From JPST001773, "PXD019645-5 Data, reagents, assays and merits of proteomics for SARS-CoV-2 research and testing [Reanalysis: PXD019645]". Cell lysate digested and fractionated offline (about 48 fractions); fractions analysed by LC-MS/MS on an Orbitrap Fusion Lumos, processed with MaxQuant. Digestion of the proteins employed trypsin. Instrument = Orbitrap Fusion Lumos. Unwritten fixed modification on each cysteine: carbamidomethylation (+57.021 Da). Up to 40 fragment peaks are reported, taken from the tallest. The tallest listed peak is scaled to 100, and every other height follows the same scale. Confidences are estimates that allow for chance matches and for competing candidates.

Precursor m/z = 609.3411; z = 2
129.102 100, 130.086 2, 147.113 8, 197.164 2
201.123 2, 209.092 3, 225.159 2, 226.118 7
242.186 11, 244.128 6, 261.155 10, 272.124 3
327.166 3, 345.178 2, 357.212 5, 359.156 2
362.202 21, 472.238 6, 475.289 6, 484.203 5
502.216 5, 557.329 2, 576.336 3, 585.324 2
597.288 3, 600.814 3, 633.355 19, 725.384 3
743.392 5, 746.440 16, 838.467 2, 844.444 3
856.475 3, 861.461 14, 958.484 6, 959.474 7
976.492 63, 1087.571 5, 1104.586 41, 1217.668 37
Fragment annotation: 129.102 [y_1-H2O], 130.086 [y_1-NH3], 147.113 [y_1], 225.159 [b_2-NH3], 242.186 [b_2], 244.128 [y_2-NH3], 261.155 [y_2], 345.178 [y_3-NH3], 357.212 [b_3], 359.156 [int(KDD)], 362.202 [y_3], 472.238 [b_4], 475.289 [y_4], 557.329 [a_5], 576.336 [y_5], 585.324 [b_5], 633.355 [y_6], 725.384 [b_7-H2O], 743.392 [b_7], 746.440 [y_7], 838.467 [b_8-H2O], 844.444 [y_8-NH3], 856.475 [b_8], 861.461 [y_8], 958.484 [y_9-H2O], 959.474 [y_9-NH3], 976.492 [y_9], 1104.586 [y_10], 1217.668 [precursor]
Possible peptides:
* LKDDLGTITNK 99%
Chemical formula: C52H92N14O19
Intensity explained: 91%
Backbone bonds with an ion: 10 of 10
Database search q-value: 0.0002
Precursor neutral mass: 1216.668 Da